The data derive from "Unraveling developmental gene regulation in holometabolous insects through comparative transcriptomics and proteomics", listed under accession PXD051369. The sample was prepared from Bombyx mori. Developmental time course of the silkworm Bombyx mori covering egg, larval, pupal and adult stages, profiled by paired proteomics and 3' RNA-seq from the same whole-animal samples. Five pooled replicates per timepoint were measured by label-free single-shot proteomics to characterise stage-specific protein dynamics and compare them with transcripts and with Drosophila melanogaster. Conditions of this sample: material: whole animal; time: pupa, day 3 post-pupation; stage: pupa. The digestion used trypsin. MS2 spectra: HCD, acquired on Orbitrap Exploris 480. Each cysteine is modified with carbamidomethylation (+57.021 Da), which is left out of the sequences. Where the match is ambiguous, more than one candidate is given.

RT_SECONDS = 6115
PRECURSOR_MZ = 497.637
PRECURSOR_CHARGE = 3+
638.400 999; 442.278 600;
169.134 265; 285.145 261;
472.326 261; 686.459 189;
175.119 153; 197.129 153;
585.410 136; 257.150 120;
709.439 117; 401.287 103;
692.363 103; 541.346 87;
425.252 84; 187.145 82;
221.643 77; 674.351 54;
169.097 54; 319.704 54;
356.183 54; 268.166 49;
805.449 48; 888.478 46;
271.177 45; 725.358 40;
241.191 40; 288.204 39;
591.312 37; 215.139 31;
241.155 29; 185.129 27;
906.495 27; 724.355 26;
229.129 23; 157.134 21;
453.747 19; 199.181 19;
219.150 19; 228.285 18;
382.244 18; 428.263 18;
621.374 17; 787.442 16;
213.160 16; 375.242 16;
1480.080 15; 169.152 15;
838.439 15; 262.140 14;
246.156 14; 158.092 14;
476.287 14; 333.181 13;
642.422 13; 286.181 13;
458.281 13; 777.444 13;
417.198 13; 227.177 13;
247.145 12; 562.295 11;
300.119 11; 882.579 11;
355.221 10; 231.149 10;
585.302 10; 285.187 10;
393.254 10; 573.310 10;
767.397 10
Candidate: KFVTDTLTLAILR
Match confidence: high, 99%
Mods: none | Chemical formula: C69H119N17O19 | Share of listed intensity explained: 27% | Bonds covered: 10 of 12 | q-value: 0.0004 | Taxon: Bombyx mori | Order not shown by the fragments: K1-V3
Ions assigned: 175.119 [y1+ +R], 288.204 [y2+ +L], 401.287 [y3+ +I], 472.326 [y4+ +A], 585.410 [y5+ +L], 686.459 [y6+ +T], 375.242 [b3+ +KFV], 476.287 [b4+ +T], 591.312 [b5+ +D], 692.363 [b6+ +T], 805.449 [b7+ +L], 906.495 [b8+ +T], 453.747 [b8++], 158.092 [y1-NH3+], 271.177 [y2-NH3+], 882.579 [y8-H2O+], 458.281 [b4-H2O+], 573.310 [b5-H2O+], 674.351 [b6-H2O+], 787.442 [b7-H2O+], 888.478 [b8-H2O+], 417.198 [int. VTDT]